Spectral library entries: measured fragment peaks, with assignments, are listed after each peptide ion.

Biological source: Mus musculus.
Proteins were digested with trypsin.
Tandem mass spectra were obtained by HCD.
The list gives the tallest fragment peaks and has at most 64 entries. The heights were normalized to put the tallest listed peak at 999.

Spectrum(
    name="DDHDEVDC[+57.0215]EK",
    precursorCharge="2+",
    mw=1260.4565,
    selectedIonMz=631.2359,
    mz_array=[129.102, 147.113, 150.021, 154.623, 159.513, 173.435, 181.593, 241.093, 247.561, 248.131, 253.093, 258.144, 264.881, 322.490, 350.115, 368.119, 436.184, 478.775, 483.147, 516.209, 612.195, 622.730, 644.694, 711.243, 779.322, 826.289, 880.203, 894.350],
    intensity_array=[158, 126, 93, 99, 100, 999, 98, 106, 97, 96, 107, 104, 97, 101, 128, 151, 105, 132, 136, 302, 245, 137, 109, 157, 140, 206, 117, 309],
    label=["y1-H2O", "y1", "", "", "", "", "", "", "", "", "int DH", "y2-H2O", "", "", "", "b3", "y3", "", "b4", "y8++", "b5", "", "", "", "y6", "b7", "", "y7"]
)
Estimated probability: 0.99

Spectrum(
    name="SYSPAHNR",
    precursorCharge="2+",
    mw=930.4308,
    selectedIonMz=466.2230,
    mz_array=[129.102, 136.075, 147.112, 173.432, 173.451, 175.120, 198.945, 223.108, 251.102, 297.660, 420.779, 426.222, 497.258, 544.217, 594.311, 681.343],
    intensity_array=[306, 168, 99, 480, 171, 163, 79, 999, 186, 236, 95, 195, 262, 126, 643, 581],
    label=["", "Imm-Y", "", "", "", "y1", "", "a2", "b2", "y5++", "", "y3", "y4", "", "y5", "y6"]
)
Estimated probability: 0.99

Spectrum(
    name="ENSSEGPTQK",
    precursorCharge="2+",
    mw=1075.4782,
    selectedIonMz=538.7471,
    mz_array=[121.080, 127.407, 129.101, 140.609, 147.113, 150.522, 173.438, 199.070, 211.079, 226.082, 242.398, 246.531, 269.460, 309.571, 475.081, 530.296, 641.333, 659.337, 746.371, 833.400],
    intensity_array=[73, 99, 191, 101, 138, 116, 999, 137, 120, 265, 131, 102, 135, 118, 120, 802, 200, 298, 285, 524],
    label=["", "", "y1-H2O", "", "y1", "", "", "", "", "b2-H2O", "", "", "", "", "", "y5", "y6-H2O", "y6", "y7", "y8"]
)
Estimated probability: 0.99